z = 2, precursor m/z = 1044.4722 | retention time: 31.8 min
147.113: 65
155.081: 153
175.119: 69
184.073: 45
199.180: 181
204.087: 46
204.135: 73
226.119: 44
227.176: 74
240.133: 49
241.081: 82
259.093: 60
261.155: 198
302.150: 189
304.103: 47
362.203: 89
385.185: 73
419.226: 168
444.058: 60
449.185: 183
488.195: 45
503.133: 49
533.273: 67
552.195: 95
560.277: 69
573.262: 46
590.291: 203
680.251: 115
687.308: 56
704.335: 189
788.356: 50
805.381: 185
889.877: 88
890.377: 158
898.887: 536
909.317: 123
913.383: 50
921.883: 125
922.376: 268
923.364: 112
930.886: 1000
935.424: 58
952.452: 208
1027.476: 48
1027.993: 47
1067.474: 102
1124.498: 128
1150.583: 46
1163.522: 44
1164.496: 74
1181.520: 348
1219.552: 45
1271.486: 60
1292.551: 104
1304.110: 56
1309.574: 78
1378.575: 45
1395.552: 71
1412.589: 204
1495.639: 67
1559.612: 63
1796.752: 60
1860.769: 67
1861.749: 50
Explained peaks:
- y1, 147.113
- y2, 204.135
- y3, 261.155
- y4, 362.203
- y5, 419.226
- y6, 533.273
- y7, 590.291
- y8, 704.335
- y9, 805.381
- y10, 952.452
- y11, 1067.474
- y12, 1124.498
- y13, 1181.520
- y14, 1309.574
- y15, 1412.589
- y16, 1559.612
- y19, 1860.769
- y19++, 930.886
- b2, 227.176
- y7-NH3, 573.262
- y8-NH3, 687.308
- y9-NH3, 788.356
- y10-NH3, 935.424
- y13-NH3, 1164.496
- y14-NH3, 1292.551
- y15-NH3, 1395.552
- y19-CH4SO++, 898.887
- y19-H2O++, 921.883
- y19-NH3++, 922.376
- a2, 199.180
- PG internal, 155.081
- PGF internal, 302.150
- PGFM[+15.9949] internal, 449.185
- PGFM[+15.9949]C internal, 552.195
- PGFM[+15.9949]CQ internal, 680.251
Top hit: IIPGFM[+15.9949]CQGGDFTNGNGTGGK at M+1 (0.70); IIP[+15.9949]GFMCQGGDFTNGNGTGGK at M+1 (0.15)
The doubt is over which residue is modified.
Precursor neutral mass: 2086.930 Da (M+1 peak)

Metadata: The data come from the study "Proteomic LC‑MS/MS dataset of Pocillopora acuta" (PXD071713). Sample species: Pocillopora acuta. Experimental condition: material: whole larvae (pool of 10); time: planula larva. The digestion used trypsin. For these measurements the instrument was Q Exactive HF and fragmentation was done by HCD.